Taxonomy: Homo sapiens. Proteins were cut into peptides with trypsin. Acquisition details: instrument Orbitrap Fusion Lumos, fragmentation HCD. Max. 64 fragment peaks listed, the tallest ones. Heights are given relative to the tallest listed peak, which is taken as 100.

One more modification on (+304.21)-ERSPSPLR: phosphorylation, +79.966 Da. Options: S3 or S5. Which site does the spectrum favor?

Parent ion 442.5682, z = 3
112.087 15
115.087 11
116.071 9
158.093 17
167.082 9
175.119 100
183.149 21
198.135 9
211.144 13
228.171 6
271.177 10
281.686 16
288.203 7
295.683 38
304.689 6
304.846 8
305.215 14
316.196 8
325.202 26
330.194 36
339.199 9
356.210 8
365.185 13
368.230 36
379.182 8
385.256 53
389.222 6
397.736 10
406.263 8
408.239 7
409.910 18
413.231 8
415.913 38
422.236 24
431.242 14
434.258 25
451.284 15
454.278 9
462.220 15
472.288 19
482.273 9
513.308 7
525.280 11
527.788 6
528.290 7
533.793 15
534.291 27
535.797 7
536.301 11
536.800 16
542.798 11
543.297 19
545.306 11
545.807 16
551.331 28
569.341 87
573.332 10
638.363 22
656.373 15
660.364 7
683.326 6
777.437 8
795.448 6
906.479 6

The fragment evidence, b3 2+ at 379.182, y4 at 472.288 and y5 at 569.341, agrees with S3 but not with S5. The site turns out to be S3: (+304.21)-ERS(+79.97)PSPLR.

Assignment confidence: 0.99
Matched peaks: 175.119 y1, 288.203 y2, 385.256 y3, 472.288 y4, 569.341 y5, 434.258 b1, 295.683 b2 2+, 379.182 b3 2+, 158.093 y1-NH3, 271.177 y2-NH3, 368.230 y3-NH3, 454.278 y4-H2O, 551.331 y5-H2O, 638.363 y6-H3PO4, 397.736 y7-H3PO4 2+, 573.332 b2-NH3, 330.194 b3-H3PO4 2+, 422.236 b5-H3PO4 2+, 462.220 b5-H2O 2+, 406.263 a1, 409.910 p-H3PO4 3+, 183.149 int(PL-CO), 211.144 int(PL), 112.087 Imm-R-NH3, 305.215 whole tag